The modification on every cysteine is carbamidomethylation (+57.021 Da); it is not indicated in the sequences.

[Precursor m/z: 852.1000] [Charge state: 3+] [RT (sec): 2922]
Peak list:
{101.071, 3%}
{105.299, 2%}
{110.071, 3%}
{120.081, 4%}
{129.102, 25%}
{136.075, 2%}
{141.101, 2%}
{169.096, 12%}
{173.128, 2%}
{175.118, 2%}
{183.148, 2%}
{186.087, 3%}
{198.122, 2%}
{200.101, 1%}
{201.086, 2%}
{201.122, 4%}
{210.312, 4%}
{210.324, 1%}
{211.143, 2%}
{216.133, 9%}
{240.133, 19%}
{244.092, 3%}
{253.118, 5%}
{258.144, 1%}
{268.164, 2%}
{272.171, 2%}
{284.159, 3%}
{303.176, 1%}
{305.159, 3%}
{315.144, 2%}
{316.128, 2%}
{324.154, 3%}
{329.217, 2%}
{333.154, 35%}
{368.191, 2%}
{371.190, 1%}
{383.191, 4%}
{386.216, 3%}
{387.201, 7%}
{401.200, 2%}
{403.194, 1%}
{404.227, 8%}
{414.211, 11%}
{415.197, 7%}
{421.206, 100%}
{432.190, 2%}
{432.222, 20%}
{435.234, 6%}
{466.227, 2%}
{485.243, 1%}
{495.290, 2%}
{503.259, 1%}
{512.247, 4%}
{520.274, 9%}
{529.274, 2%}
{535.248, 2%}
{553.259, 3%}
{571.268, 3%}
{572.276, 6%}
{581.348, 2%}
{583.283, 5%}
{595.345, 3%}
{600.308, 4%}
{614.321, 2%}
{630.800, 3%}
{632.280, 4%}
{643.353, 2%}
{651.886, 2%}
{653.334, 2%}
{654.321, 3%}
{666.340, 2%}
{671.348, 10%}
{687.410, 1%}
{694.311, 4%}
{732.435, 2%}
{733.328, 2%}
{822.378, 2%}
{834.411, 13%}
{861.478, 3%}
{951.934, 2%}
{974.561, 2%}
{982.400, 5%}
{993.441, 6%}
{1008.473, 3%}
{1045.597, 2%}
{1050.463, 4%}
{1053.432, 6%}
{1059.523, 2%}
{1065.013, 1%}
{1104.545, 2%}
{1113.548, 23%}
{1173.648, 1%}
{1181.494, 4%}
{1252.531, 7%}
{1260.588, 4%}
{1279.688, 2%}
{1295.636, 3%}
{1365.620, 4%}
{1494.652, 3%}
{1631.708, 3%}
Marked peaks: 175.118: y1 +R; 272.171: y2 +P; 435.234: y3 +Y; 694.311: y6 +SGD; 822.378: y7 +Q; 982.400: y8 +C; 1053.432: y9 +A; 1181.494: y10 +Q; 1252.531: y11 +A; 1365.620: y12 +I; 1494.652: y13 +E; 1631.708: y14 +H; 951.934: y17++ +TGL; 1008.473: y18++ +L; 1065.013: y19++ +I; 1113.548: y20++ +P; 201.122: b2 +LS; 329.217: b3 +K; 595.345: b11++; 651.886: b12++ +I; 687.410: b13++ +A; 1104.545: y20-H2O++; 173.128: a2; 101.071: imm(Q); 110.071: imm(H); 136.075: imm(Y)
Possible sequences:
1) LSKPILTGLHEIAQACQSGDYPR, probability 90%
PTMs: only the fixed ones; Molecular formula: C111H180N32O35S; Calculated monoisotopic mass: 2553.3010 Da; Precursor mass error: -8.9 ppm; Matched intensity: 19%; Observed mass: 2553.278 Da

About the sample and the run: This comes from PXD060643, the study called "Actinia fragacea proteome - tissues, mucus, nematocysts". Sample origin: Actinia fragacea. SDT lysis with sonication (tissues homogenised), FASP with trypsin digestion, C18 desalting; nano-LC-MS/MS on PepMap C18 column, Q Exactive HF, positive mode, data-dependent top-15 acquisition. The sample: extract: SDT buffer protein extract, trypsin digest. Protease for the digest: trypsin. Acquired on Q Exactive HF with HCD.